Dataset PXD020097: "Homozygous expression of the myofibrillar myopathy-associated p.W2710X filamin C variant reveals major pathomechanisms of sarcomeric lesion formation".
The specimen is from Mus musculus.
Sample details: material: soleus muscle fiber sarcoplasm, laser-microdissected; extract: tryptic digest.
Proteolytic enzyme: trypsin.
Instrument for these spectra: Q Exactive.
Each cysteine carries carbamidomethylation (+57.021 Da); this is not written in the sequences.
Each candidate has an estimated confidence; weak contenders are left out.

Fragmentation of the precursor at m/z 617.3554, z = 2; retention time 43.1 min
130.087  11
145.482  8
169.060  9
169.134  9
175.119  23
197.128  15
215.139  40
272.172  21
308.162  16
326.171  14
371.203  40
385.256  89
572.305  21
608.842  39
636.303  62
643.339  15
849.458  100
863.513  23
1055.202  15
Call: RVDLIHDLPR
Probability: 0.90
Modified residues: none; Elemental formula: C54H92N18O15; Mass error: -2.2 ppm; From protein: Titin (Ttn, A2ASS6); Protein positions: 19743-19752; Protein's organism: Mus musculus; Measured neutral mass: 1232.696 Da
Marked peaks:
| m/z | ion |
|---|---|
| 175.119 | y1 |
| 272.172 | y2 |
| 326.171 | DLP internal |
| 371.203 | b3 |
| 385.256 | y3 |
| 608.842 | precursor-NH3^2+ |
| 849.458 | b7 |
| 863.513 | y7 |